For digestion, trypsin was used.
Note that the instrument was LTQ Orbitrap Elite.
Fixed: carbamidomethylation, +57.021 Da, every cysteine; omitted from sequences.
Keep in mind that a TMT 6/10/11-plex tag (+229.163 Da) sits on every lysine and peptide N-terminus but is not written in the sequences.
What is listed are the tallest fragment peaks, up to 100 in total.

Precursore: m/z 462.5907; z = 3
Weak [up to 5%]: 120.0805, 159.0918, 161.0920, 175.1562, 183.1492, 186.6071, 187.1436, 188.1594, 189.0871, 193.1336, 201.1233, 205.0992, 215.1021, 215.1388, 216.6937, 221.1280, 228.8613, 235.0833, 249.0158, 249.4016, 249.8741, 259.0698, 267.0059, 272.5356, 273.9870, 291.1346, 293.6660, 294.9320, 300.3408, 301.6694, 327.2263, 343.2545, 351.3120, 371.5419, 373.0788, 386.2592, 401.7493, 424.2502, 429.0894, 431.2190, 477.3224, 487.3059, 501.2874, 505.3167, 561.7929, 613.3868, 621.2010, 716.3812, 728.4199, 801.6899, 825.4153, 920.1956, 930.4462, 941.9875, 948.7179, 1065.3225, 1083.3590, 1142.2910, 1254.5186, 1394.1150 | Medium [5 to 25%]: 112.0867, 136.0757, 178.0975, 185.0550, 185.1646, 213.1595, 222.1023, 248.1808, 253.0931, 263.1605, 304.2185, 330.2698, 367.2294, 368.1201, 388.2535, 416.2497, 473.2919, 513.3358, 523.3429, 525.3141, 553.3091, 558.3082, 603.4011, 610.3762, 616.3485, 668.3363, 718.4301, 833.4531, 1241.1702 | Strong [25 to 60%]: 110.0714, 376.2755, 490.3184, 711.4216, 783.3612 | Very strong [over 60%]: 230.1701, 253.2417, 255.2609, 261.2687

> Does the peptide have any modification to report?
Modifications to report: none.

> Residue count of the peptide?
A total of 7 residues.

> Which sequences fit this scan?
WHDDINK (prob. 0.99)

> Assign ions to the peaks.
110.0714 immonium H | 159.0918 immonium W | 230.1701 cleaved tag | 368.1201 int. HDD | 376.2755 y1 | 388.2535 a1 | 416.2497 b1 | 473.2919 y2-17 | 490.3184 y2 | 525.3141 a2 | 553.3091 b2 | 603.4011 y3 | 668.3363 b3 | 718.4301 y4 | 783.3612 b4 | 833.4531 y5

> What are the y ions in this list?
y1, y2, y3, y4 and y5.

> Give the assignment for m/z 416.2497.
Ion b1 is the peak at m/z 416.2497: the first residue (W), charge 1+.

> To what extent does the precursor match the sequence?
Using the theoretical m/z of 462.5908, one obtains an error of -0.2 ppm.